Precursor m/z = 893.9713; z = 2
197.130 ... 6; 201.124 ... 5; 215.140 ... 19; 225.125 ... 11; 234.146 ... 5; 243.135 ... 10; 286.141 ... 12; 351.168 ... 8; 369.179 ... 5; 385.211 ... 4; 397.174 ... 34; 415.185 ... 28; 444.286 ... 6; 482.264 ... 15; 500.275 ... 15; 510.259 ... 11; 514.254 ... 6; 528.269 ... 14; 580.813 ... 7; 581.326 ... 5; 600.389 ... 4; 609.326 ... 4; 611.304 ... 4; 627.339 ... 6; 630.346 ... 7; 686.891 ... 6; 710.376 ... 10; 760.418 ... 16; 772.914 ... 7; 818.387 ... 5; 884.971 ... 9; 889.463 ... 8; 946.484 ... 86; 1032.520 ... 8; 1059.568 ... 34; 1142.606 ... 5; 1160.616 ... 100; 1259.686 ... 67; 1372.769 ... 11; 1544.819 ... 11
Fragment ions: 201.12 (internal VT) | 215.14 (a2) | 225.13 (b2-H2O) | 234.15 (y2) | 243.14 (b2) | 286.14 (internal LGD) | 385.21 (internal GDIV) | 397.17 (b4-H2O) | 415.19 (b4) | 444.29 (y4) | 500.28 (a5) | 510.26 (b5-H2O) | 528.27 (b5) | 580.81 (y10++) | 600.39 (y5) | 609.33 (b6-H2O) | 627.34 (b6) | 630.35 (y11++) | 686.89 (y12++) | 710.38 (b7-H2O) | 760.42 (y6) | 772.91 (y14++) | 884.97 (precursor-H2O++) | 889.46 (y7) | 946.48 (y8) | 1059.57 (y9) | 1142.61 (y10-H2O) | 1160.62 (y10) | 1259.69 (y11) | 1372.77 (y12) | 1544.82 (y14)
Candidate: ELGDIVTIGEC(+57.02)RPLSK
Reliability: near certain, 99%
Mods: carbamidomethylation on C11
Formula: C76H131N21O26S
Calculated monoisotopic mass: 1785.9295 Da
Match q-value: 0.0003
Organism: Trichoplusia ni
Precursor neutral mass: 1785.928 Da
Order not fixed by the main ion series: E1-L2, G3-D4, P13-L14, S15-K16

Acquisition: The sample under study is from Trichoplusia ni. Conditions of this sample: strain: High Five cells; material: purified recombinant human UBR4/KCMF1/CALM1 complex with copurified insect proteins; extract: HisTrap affinity and size-exclusion purification. enzyme=trypsin. Setup: Orbitrap Exploris 480, HCD.